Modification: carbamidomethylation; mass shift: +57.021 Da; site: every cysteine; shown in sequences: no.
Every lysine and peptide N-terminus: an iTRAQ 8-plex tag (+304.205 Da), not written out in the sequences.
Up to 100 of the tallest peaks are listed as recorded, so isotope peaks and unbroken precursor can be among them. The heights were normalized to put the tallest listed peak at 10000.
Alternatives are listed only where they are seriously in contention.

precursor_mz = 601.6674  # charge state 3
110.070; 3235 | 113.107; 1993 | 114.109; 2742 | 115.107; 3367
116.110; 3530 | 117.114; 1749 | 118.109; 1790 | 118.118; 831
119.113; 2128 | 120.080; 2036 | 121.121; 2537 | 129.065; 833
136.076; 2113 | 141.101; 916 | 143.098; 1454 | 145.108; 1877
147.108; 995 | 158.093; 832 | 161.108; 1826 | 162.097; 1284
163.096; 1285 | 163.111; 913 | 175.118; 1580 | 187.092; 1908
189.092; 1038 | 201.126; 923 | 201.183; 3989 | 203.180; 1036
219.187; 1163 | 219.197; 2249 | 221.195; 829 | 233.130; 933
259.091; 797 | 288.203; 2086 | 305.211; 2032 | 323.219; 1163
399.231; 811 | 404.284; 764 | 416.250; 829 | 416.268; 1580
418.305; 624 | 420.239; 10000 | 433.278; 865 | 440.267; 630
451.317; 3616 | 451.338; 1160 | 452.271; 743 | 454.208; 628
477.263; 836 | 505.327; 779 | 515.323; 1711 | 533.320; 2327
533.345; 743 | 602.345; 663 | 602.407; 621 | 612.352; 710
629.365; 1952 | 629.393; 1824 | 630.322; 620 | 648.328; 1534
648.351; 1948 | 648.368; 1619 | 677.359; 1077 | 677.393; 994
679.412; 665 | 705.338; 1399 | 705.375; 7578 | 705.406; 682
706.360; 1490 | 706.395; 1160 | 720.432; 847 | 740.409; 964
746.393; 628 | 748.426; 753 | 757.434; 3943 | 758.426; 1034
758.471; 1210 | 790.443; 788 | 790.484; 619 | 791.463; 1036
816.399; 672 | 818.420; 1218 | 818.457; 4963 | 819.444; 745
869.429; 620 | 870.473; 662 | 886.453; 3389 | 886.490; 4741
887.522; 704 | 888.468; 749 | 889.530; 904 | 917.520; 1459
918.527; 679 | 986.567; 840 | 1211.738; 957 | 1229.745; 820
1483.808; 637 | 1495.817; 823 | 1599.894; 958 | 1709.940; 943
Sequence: DIN[Deamidated]GLVEQNVQLR
Confidence: 99%
PTMs: deamidation on N3; Calculated monoisotopic mass: 1801.9841 Da; Precursor mass error: -2.1 ppm; Explained intensity: 47%; Bonds covered: 12 of 12; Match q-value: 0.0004; Measured neutral mass: 1801.980 Da
Fragment matches:
- tag reporter, 113.11
- tag reporter, 114.11
- tag reporter, 115.11
- tag reporter, 116.11
- tag reporter, 117.11
- tag reporter, 118.11
- tag reporter, 118.12
- tag reporter, 119.11
- tag reporter, 121.12
- y1-NH3, 158.09
- y1, 175.12
- y2, 288.20
- intact tag, 305.21
- y3-NH3, 399.23
- y3, 416.27
- b1, 420.24
- a2, 505.33
- y4, 515.32
- b2, 533.32
- y5-NH3, 612.35
- y5, 629.37
- b3, 648.35
- b4, 705.38
- y6-NH3, 740.41
- y6, 757.43
- b5, 818.46
- y7, 886.49
- a6, 889.53
- b6, 917.52
- b6 13C, 918.53

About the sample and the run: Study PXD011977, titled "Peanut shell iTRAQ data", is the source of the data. Species of origin: Arachis hypogaea. Conditions of this sample: run type: fraction series; material: shell; extract: high-pH reversed-phase peptide fraction; itraq channels: mixed treatment conditions. Proteins were proteolysed with trypsin. These spectra were measured on TripleTOF 5600.